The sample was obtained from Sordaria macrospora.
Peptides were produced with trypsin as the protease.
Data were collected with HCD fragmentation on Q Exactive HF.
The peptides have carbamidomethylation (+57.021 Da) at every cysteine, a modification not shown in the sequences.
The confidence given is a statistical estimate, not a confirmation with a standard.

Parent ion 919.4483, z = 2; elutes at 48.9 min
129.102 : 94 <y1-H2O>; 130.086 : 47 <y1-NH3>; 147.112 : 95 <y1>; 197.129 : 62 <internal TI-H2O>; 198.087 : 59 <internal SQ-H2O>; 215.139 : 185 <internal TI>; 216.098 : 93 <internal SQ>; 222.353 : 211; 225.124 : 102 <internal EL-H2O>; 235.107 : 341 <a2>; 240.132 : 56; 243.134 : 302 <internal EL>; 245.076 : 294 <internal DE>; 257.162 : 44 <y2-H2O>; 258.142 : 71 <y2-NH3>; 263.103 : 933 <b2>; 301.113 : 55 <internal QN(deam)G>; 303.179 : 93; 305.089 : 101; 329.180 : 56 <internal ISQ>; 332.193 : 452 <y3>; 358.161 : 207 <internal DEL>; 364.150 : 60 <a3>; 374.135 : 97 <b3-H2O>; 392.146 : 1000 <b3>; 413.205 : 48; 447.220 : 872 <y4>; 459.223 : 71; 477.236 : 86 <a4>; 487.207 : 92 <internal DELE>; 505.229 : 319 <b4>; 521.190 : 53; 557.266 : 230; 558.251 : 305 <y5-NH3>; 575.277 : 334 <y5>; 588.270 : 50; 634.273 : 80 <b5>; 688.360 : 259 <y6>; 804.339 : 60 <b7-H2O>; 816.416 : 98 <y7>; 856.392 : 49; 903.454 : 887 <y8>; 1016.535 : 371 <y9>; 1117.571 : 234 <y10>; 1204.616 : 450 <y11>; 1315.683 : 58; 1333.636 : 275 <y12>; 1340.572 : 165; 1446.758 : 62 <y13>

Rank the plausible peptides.
FDELESTISQIQN(deam)GQK - 0.99